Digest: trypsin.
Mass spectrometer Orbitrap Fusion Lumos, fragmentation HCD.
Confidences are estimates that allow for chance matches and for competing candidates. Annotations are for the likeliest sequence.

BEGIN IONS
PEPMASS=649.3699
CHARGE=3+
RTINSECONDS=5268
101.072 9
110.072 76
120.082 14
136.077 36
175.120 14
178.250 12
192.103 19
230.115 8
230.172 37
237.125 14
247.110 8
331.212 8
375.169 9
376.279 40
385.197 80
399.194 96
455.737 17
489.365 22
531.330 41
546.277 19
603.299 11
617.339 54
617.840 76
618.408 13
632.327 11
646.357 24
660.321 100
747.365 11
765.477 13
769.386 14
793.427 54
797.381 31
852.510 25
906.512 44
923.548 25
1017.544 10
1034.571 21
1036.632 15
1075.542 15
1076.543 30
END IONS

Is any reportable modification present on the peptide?
Yes. Modification list: a TMT 6/10/11-plex tag on the N-terminus and a TMT 6/10/11-plex tag on K14.

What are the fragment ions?
y1+ 376.279, y2+ 489.365, y3+ 618.408, y4+ 765.477, y5+ 852.510, y6+ 923.548, y7+ 1036.632, b3+ 546.277, b4+ 603.299, b5+ 660.321, b6+ 797.381, b6++ 399.194, b7++ 455.737, y13-NH3++ 793.427, a5+ 632.327, a6+ 769.386, immonium H 110.072, immonium F 120.082, cleaved tag 230.172

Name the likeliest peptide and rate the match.
- (tmt)-NSDGGHIIASFEIK(tmt) [99%]

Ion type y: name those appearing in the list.
y1, y2, y3, y4, y5, y6 and y7.

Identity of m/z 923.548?
For m/z 923.548, the assignment is y6+: the last 6 residues (ASFEIK), charge 1+.

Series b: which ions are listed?
b3, b4, b5, b6 and b7.